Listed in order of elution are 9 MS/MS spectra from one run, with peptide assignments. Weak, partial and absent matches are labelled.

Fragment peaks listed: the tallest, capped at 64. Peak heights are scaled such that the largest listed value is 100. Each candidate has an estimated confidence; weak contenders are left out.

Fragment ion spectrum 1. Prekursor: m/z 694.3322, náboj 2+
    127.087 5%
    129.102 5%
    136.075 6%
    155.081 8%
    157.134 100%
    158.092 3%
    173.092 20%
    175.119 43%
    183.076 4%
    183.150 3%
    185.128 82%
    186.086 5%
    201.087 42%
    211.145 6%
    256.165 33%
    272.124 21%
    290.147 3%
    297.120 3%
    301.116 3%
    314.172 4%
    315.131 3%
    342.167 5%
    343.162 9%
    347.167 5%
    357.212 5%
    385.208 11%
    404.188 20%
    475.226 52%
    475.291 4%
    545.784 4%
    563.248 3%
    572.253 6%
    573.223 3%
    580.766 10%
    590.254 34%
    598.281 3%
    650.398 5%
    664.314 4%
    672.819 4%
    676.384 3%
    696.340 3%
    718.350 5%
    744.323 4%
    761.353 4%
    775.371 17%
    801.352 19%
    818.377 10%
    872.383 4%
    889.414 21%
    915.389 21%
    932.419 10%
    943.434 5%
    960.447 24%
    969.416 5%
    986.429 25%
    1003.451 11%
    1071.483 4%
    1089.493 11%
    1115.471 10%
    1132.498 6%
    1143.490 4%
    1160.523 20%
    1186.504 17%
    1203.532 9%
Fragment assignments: 175.119 = y1 +R, 290.147 = y2 +D, 347.167 = y3 +G, 404.188 = y4 +G, 475.226 = y5 +A, 590.254 = y6 +D, 761.353 = y7 +K(carb), 818.377 = y8 +G, 932.419 = y9 +N, 1003.451 = y10 +A, 1132.498 = y11 +E, 1203.532 = y12 +A, 185.128 = b2 +AI, 256.165 = b3 +A, 385.208 = b4 +E, 158.092 = y1-NH3, 573.223 = y6-NH3, 744.323 = y7-NH3, 801.352 = y8-NH3, 915.389 = y9-NH3, 986.429 = y10-NH3, 1115.471 = y11-NH3, 1186.504 = y12-NH3, 157.134 = a2, 357.212 = a4, 173.092 = int(AE-CO), 183.076 = int(AE-H2O), 186.086 = int(AN), 201.087 = int(AE), 272.124 = int(AEA), 297.120 = int(EAN-H2O), 301.116 = int(DAGG), 314.172 = int(IAE), 315.131 = int(EAN)
Best match: AIAEANGK(carb)DAGGDR
Est. probability: 0.80
Other possibilities: another sequence or form, probability 0.20

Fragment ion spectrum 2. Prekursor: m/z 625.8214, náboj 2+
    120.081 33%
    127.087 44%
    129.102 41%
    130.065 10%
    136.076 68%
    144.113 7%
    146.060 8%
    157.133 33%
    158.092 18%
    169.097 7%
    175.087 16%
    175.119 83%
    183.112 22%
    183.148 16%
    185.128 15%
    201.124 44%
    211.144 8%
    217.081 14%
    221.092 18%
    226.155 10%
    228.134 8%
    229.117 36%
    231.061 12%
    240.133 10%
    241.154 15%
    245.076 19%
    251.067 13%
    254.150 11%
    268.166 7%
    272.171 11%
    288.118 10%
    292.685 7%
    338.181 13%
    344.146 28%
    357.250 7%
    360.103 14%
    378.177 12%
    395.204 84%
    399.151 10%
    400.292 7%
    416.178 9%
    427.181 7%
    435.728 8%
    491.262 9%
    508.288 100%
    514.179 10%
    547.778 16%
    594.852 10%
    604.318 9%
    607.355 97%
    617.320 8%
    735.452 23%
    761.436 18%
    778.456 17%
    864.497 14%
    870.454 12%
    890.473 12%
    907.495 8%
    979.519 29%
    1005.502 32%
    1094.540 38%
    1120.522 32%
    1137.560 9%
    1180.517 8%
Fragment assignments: 175.119 = y1 +R, 338.181 = y2 +Y, 395.204 = y3 +G, 508.288 = y4 +I, 607.355 = y5 +V, 778.456 = y6 +K(carb), 907.495 = y7 +E, 1137.560 = y9 +DD, 229.117 = b2 +ID, 344.146 = b3 +D, 158.092 = y1-NH3, 378.177 = y3-NH3, 491.262 = y4-NH3, 761.436 = y6-NH3, 890.473 = y7-NH3, 1005.502 = y8-NH3, 1120.522 = y9-NH3, 201.124 = a2, 217.081 = int(DE-CO), 221.092 = int(GY), 231.061 = int(DD), 245.076 = int(DE), 360.103 = int(DDE), 416.178 = int(DEK(carb)), 136.076 = immonium Y
Best match: IDDEK(carb)VIGYR
Est. probability: 0.85
Other possibilities: another sequence or form, probability 0.15
Taxon: Echinicola pacifica; Residues whose order the peaks leave open: none

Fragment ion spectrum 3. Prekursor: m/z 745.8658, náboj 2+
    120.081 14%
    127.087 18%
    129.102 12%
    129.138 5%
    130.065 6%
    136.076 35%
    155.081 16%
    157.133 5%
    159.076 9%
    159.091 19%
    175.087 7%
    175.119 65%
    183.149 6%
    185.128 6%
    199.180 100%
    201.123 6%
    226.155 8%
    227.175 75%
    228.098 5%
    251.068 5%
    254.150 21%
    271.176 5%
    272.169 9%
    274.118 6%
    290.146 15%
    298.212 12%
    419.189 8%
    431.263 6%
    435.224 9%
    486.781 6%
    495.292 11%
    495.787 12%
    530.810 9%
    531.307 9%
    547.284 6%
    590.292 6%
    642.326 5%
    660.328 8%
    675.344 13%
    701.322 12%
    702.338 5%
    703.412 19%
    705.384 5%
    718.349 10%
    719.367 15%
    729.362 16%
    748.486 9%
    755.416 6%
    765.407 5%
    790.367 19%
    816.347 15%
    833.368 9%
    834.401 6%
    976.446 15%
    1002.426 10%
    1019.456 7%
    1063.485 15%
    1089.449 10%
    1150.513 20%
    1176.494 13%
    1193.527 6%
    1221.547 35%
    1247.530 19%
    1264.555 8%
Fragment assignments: 175.119 = y1 +R, 290.146 = y2 +D, 419.189 = y3 +E, 590.292 = y4 +K(carb), 718.349 = y5 +Q, 833.368 = y6 +D, 1019.456 = y7 +W, 1193.527 = y9 +SS, 1264.555 = y10 +A, 227.175 = b2 +LL, 298.212 = b3 +A, 701.322 = y5-NH3, 816.347 = y6-NH3, 1002.426 = y7-NH3, 1089.449 = y8-NH3, 1176.494 = y9-NH3, 1247.530 = y10-NH3, 199.180 = a2, 157.133 = int(LA-CO), 159.076 = int(AS), 185.128 = int(LA), 274.118 = int(SW), 159.091 = immonium W
Best match: LLASSWDQK(carb)EDR
Est. probability: 0.80
Other possibilities: another sequence or form, probability 0.20

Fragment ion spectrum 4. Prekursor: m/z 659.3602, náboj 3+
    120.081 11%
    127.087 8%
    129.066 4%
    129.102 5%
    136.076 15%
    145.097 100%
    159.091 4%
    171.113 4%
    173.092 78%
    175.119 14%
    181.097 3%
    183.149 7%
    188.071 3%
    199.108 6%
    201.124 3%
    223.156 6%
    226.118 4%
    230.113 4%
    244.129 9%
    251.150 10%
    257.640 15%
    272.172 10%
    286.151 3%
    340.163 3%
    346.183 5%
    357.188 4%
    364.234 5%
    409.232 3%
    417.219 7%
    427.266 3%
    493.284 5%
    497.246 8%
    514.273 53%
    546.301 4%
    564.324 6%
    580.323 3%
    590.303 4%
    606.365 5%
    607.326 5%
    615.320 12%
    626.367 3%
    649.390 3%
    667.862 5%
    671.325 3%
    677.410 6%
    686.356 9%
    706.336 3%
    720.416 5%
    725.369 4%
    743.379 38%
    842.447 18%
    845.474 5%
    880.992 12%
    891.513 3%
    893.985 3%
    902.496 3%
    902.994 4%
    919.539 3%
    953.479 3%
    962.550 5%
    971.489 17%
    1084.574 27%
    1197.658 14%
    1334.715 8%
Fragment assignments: 175.119 = y1 +R, 346.183 = y3 +GN, 417.219 = y4 +A, 514.273 = y5 +P, 257.640 = y5 2+, 615.320 = y6 +T, 686.356 = y7 +A, 743.379 = y8 +G, 842.447 = y9 +V, 971.489 = y10 +E, 1084.574 = y11 +L, 1197.658 = y12 +I, 1334.715 = y13 +H, 667.862 = y13 2+, 902.496 = y18 2+, 173.092 = b2 +TA, 244.129 = b3 +A, 497.246 = y5-NH3, 725.369 = y8-H2O, 953.479 = y10-H2O, 893.985 = y18-NH3 2+, 226.118 = b3-H2O, 340.163 = b5-H2O, 145.097 = a2, 129.066 = int(AG), 171.113 = int(TP-CO), 181.097 = int(TP-H2O), 199.108 = int(TP), 223.156 = int(LH-CO), 230.113 = int(GAT), 251.150 = int(LH), 286.151 = int(GGK(carb)), 357.188 = int(AGGK(carb)), 364.234 = int(LHI), 902.994 = y18 2+ iso1
Best match: TAAGGK(carb)LHILEVGATPAGNR
Est. probability: 0.90
Other possibilities: none close
Taxon: Salpingoeca rosetta; Residues whose order the peaks leave open: T1-A2, G4-L7, G18-N19

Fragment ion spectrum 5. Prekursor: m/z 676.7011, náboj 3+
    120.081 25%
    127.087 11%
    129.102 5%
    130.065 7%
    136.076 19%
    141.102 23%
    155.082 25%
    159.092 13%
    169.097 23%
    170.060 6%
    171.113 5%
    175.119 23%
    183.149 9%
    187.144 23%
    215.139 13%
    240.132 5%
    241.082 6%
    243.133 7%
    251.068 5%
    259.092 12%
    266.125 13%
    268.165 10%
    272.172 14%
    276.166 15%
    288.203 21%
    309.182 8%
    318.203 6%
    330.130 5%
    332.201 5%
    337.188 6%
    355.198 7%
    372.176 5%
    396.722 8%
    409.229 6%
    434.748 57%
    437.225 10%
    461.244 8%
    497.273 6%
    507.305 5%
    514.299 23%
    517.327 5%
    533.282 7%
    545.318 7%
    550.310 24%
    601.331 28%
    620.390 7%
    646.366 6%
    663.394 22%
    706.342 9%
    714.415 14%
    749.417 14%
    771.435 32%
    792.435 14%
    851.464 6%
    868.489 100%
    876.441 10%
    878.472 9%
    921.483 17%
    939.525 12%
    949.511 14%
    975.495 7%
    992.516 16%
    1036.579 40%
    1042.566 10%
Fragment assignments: 175.119 = y1 +R, 288.203 = y2 +L, 514.299 = y4 +PE, 601.331 = y5 +S, 714.415 = y6 +L, 771.435 = y7 +G, 868.489 = y8 +P, 434.748 = y8 2+, 939.525 = y9 +A, 1036.579 = y10 +P, 266.125 = b2 +HQ, 437.225 = b3 +K(carb), 550.310 = b4 +I, 663.394 = b5 +I, 332.201 = b5 2+, 792.435 = b6 +E, 396.722 = b6 2+, 921.483 = b7 +E, 461.244 = b7 2+, 992.516 = b8 +A, 497.273 = y4-NH3, 851.464 = y8-NH3, 533.282 = b4-NH3, 646.366 = b5-NH3, 975.495 = b8-NH3, 409.229 = a3, 127.087 = int(PG-CO), 141.102 = int(AP-CO), 155.082 = int(PG), 169.097 = int(AP), 171.113 = int(GL), 215.139 = int(IE-CO), 240.132 = int(APA), 241.082 = int(EE-H2O), 243.133 = int(IE), 259.092 = int(EE), 268.165 = int(PGL), 330.130 = int(EEA), 337.188 = int(APAP), 355.198 = int(PGLS), 372.176 = int(IEE)
Best match: HQK(carb)IIEEAPAPGLSPELR
Est. probability: 0.90
Other possibilities: none close
Taxon: Salpingoeca rosetta; Residues whose order the peaks leave open: H1-Q2, P15-E16

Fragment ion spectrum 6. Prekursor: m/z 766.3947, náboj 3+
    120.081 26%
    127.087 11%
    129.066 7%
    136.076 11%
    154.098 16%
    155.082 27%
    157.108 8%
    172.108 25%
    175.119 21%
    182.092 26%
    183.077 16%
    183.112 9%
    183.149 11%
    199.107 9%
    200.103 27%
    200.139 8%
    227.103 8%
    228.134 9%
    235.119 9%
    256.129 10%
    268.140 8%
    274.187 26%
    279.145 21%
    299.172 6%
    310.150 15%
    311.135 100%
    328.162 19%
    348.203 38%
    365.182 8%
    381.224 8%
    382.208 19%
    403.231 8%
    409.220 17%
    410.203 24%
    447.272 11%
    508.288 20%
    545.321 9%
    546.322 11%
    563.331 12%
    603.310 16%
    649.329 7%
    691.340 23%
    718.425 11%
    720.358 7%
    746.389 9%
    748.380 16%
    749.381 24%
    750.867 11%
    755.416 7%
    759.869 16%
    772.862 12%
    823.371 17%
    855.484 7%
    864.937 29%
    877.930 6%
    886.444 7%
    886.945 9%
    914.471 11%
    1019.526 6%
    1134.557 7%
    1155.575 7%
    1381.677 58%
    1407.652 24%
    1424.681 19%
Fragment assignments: no ion series assigned
Best match: no confident match

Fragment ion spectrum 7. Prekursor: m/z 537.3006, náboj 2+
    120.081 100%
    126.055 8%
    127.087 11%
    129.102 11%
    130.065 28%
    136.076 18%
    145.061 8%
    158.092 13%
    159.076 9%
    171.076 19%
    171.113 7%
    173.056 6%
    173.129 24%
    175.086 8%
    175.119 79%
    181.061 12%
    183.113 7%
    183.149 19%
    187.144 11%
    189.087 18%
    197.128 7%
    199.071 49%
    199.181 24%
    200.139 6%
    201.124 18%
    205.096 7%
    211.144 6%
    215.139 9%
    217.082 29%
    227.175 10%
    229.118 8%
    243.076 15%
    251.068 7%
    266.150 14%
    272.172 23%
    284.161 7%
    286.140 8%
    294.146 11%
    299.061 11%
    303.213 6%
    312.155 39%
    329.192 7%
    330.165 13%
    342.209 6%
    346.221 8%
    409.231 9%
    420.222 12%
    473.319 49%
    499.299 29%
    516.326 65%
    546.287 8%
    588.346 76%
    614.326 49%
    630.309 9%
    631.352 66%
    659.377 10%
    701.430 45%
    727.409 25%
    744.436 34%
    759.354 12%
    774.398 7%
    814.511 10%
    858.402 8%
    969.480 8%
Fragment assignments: 175.119 = y1 +R, 346.221 = y2 +K(carb), 516.326 = y4 +GL, 631.352 = y5 +D, 744.436 = y6 +L, 217.082 = b2 +ES, 330.165 = b3 +L, 158.092 = y1-NH3, 329.192 = y2-NH3, 499.299 = y4-NH3, 614.326 = y5-NH3, 727.409 = y6-NH3, 199.071 = b2-H2O, 312.155 = b3-H2O, 189.087 = a2, 145.061 = int(DG-CO), 171.113 = int(GL), 173.056 = int(DG), 173.129 = int(SL-CO), 183.113 = int(SL-H2O), 199.181 = int(LL-CO), 201.124 = int(SL), 227.175 = int(LL), 229.118 = int(LD), 286.140 = int(LDG)
Best match: ESLLDGLK(carb)R
Est. probability: 0.90
Other possibilities: none close
Taxon: Salpingoeca rosetta; Residues whose order the peaks leave open: E1-S2, G6-L7

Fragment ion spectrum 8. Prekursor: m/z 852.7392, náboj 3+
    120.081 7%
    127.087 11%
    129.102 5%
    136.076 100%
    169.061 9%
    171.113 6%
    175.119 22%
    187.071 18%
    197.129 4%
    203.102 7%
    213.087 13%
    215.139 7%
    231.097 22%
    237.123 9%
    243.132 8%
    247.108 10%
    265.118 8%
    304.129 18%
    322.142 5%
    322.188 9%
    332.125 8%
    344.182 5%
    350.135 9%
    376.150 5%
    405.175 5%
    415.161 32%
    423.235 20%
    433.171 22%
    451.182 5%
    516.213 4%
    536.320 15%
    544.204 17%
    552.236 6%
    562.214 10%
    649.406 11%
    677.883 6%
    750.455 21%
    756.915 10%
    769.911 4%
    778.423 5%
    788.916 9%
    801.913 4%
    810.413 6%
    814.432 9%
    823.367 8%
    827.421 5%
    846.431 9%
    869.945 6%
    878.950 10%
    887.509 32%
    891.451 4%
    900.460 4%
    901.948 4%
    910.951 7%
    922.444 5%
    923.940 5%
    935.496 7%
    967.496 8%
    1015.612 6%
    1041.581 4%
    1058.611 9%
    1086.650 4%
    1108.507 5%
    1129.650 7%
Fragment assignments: no ion series assigned
Best match: not identified

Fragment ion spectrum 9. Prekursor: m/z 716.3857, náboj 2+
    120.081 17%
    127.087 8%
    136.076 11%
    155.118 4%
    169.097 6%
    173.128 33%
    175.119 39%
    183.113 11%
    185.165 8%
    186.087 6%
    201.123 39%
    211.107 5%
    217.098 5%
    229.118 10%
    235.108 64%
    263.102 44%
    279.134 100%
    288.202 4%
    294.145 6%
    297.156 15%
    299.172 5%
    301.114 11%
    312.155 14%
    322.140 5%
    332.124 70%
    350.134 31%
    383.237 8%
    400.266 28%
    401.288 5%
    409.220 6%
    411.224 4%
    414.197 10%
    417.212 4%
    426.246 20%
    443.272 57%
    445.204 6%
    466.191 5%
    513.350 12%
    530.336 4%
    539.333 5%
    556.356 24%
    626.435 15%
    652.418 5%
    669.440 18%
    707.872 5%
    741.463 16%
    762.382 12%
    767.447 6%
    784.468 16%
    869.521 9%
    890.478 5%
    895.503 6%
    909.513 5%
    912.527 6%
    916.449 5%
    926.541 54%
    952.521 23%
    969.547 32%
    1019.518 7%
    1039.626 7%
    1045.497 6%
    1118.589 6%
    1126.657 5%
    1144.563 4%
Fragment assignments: 175.119 = y1 +R, 443.272 = y3 +PK(carb), 556.356 = y4 +L, 669.440 = y5 +I, 784.468 = y6 +D, 912.527 = y7 +Q, 969.547 = y8 +G, 263.102 = b2 +DF, 350.134 = b3 +S, 426.246 = y3-NH3, 539.333 = y4-NH3, 652.418 = y5-NH3, 767.447 = y6-NH3, 895.503 = y7-NH3, 952.521 = y8-NH3, 332.124 = b3-H2O, 445.204 = b4-H2O, 235.108 = a2, 322.140 = a3, 707.872 = parent-NH3 2+, 173.128 = int(SI-CO), 183.113 = int(SI-H2O), 186.087 = int(GQ), 201.123 = int(SI), 229.118 = int(DI), 299.172 = int(IGQ), 301.114 = int(GQD), 414.197 = int(IGQD), 120.081 = immonium F
Best match: DFSIGQDILPK(carb)R
Est. probability: 0.90
Other possibilities: none close
Taxon: Salpingoeca rosetta; Residues whose order the peaks leave open: D1-F2, P10-K11

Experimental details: Digestion was done with trypsin.